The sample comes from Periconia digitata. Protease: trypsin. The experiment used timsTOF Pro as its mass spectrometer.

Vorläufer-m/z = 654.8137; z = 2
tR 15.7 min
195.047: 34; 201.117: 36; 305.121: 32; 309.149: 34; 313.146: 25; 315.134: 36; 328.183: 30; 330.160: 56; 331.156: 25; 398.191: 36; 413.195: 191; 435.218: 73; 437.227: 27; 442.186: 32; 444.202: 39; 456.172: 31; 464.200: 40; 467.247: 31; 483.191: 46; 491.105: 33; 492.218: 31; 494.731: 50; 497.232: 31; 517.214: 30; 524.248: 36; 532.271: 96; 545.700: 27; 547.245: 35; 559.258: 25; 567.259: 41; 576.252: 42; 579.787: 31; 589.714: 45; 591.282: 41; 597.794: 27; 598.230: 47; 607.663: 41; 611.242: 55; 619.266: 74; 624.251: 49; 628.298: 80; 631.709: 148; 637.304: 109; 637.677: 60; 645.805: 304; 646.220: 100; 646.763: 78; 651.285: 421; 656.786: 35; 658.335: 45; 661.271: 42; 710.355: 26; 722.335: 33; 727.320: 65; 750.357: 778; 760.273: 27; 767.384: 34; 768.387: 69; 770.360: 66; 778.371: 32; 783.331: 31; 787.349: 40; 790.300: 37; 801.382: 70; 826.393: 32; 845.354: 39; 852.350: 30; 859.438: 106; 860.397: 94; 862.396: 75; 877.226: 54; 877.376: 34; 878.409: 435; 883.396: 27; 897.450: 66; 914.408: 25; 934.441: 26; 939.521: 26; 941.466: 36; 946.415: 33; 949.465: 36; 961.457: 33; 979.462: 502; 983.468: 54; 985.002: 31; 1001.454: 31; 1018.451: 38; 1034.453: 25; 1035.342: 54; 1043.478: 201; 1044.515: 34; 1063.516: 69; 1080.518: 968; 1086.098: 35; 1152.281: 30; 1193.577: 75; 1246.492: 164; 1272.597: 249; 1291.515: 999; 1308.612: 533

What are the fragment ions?
435.218 -> y5 | 651.285 -> y7 +ES | 750.357 -> y8 +V | 878.409 -> y9 +Q | 979.462 -> y10 +T | 1080.518 -> y11 +T | 1193.577 -> y12 +L | 330.160 -> b3 +DLT | 559.258 -> b5 +TQ | 658.335 -> b6 +V | 1018.451 -> b10 | 860.397 -> y9-H2O | 961.457 -> y10-H2O | 413.195 -> b4-H2O | 770.360 -> b7-NH3 | 914.408 -> b9-NH3 | 1001.454 -> b10-NH3 | 645.805 -> precursor-H2O^2 | 1308.612 -> precursor | 313.146 -> TTQ-H2O internal | 331.156 -> TTQ internal | 444.202 -> QVES internal

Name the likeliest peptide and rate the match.
DLTTQVESGSSGK (almost certain)

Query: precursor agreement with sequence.
The mass error is -5.8 ppm, as the calculated m/z is 654.8175.

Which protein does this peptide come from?
Uncharacterized protein (PDIGIT_LOCUS12828, A0A9W4XT42), residues 106 to 118.